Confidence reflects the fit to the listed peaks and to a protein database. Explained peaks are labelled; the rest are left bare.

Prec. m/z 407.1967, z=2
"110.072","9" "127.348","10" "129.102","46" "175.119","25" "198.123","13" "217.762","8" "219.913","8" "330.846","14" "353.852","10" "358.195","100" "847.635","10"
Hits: not identified
Neutral mass: 812.379 Da

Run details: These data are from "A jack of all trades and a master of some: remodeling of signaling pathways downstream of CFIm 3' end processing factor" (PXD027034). Species of origin: Homo sapiens. The sample: material: cultured cells (cell line). Instrument: Q Exactive HF.